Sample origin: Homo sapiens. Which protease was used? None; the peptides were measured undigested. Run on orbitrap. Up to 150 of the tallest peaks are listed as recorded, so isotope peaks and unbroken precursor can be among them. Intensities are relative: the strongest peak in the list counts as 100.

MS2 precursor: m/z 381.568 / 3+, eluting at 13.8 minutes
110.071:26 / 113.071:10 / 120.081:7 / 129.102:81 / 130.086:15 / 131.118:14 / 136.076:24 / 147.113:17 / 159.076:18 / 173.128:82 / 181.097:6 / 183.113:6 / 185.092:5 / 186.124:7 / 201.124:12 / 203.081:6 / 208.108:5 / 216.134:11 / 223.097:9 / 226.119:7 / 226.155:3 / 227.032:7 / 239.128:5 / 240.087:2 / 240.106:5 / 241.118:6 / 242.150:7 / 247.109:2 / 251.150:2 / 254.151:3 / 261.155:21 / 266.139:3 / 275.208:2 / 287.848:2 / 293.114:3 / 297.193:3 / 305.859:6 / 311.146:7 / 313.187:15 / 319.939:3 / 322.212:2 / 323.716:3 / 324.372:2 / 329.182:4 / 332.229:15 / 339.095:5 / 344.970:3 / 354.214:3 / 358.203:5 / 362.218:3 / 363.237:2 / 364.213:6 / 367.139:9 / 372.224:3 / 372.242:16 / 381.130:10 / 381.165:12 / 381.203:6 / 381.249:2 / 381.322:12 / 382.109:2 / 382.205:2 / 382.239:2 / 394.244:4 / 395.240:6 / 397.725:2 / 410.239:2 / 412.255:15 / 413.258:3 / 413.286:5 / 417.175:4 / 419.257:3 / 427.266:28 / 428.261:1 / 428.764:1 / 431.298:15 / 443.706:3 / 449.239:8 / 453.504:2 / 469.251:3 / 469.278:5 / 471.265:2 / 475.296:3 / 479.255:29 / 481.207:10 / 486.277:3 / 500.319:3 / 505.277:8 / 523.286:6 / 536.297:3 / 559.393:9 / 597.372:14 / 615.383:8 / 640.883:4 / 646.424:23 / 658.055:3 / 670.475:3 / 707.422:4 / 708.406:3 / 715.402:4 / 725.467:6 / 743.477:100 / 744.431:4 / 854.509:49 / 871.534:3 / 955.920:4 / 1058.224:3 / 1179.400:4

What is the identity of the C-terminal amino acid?
K, that is, lysine.

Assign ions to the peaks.
y(7) 743.477
y(1)-H2O 129.102
y(8)-NH3 854.509
y(8)-H2O++ 427.266
y(6) 646.424
b(2) 159.076
y(1) 147.113
y(7)++ 372.242
int PSKV 412.255
int PSK 313.187
y(4) 431.298
y(3) 332.229
y(1)-NH3 130.086
int PSKVGK 597.372
y(5) 559.393
y(7)-H2O 725.467
y(4)-H2O 413.286
int PSKVG 469.278
int SIQ 329.182
int PSKV iso1 413.258
y(8) 871.534
y(6)++ 323.716
int SKVG 372.224
b(3)-H2O 254.151
y(2) 275.208
b(8)-NH3++ 397.725
y(7)-H2O++ 363.237

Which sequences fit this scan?
1) ASIQPSKVGKK [confident]

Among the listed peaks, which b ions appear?
b2.

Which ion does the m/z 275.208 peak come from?
The identity of the m/z 275.208 peak is y(2): the last 2 residues (KK), charge 1+.

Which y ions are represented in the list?
y1, y2, y3, y4, y5, y6, y7 and y8.

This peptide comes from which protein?
E3 ubiquitin-protein ligase ZNF598 (ZNF598, Q86UK7), residues 580 to 590.